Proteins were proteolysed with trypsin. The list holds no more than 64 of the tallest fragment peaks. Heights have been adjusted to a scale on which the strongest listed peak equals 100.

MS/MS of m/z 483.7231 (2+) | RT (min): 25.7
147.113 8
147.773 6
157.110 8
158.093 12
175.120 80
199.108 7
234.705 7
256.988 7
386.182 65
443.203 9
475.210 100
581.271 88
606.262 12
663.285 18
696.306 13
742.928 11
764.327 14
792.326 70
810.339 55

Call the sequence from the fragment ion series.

The neutral mass of the precursor (m/z 483.7231, 2+) is 965.432 Da.

y ions, from the C-terminus, starting at water plus a proton (19.018):
y1 175.120: +156.102 = R
y ion 581.271: +406.151 = a stretch that the mass alone does not identify
y ion 696.306: +115.035 = D
y ion 810.339: +114.033 = N
From the last y ion to the intact peptide (MH+): 156.10 = R

b series, reading in from the N-terminus, initial value a proton (1.007):
b ion 386.182: +385.175 = a stretch that the mass alone does not identify
b ion 443.203: +57.021 = G
b ion 606.262: +163.059 = Y
b ion 663.285: +57.023 = G
b ion 792.326: +129.041 = E
From: last b ion; to: whole peptide (MH+ - H2O); difference: 156.10 = R

The sequence assigned to this spectrum is RNDGYGER, and its computed mass is 965.432 Da.

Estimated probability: 99%
Annotated peaks:
- precursor-NH3^2, 475.21
- y5, 581.27
- y1, 175.12
- b7, 792.33
- b3, 386.18
- y7, 810.34
- b6, 663.29
- y6, 696.31
- y1-NH3, 158.09
- b5, 606.26
- b4, 443.20
- y1-H2O, 157.11